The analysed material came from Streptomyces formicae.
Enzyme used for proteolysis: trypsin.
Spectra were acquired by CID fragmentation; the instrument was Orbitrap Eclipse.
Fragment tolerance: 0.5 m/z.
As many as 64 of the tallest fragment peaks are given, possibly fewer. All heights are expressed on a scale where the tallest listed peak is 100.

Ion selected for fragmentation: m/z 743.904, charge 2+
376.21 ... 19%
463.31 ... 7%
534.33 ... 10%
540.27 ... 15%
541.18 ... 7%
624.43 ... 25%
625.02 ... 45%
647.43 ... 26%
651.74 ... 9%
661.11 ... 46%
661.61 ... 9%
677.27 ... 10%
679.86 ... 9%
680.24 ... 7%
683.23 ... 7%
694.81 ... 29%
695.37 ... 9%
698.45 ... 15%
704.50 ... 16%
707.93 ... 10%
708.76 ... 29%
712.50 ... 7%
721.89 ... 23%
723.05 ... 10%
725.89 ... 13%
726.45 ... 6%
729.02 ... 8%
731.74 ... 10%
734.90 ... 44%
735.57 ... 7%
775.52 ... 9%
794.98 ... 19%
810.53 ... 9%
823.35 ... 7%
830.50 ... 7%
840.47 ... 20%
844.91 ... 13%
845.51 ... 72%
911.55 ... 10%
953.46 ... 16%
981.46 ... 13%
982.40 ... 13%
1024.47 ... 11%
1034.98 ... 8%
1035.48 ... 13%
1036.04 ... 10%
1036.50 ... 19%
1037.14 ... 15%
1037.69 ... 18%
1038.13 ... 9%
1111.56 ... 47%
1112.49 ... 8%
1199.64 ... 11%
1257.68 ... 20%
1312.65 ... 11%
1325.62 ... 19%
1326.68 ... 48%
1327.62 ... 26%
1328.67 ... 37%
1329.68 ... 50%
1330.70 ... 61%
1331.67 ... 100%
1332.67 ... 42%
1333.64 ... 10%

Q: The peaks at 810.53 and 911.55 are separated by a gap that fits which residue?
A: The distance between the peaks is 101.02, which fits the residue mass of threonine (T), 101.05.

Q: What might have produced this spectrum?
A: [TMTpro]-ASALYTC[Carbamidomethyl]QLR (prob. 99%)

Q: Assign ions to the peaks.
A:
- 677.27: y5+
- 840.47: y6+
- 953.46: y7+
- 1024.47: y8+
- 1111.56: y9+
- 376.21: b1+
- 463.31: b2+
- 534.33: b3+
- 647.43: b4+
- 810.53: b5+
- 911.55: b6+
- 1199.64: b8+
- 1312.65: b9+
- 823.35: y6-NH3+
- 734.90: precursor-H2O++
- 1112.49: y9+ M+1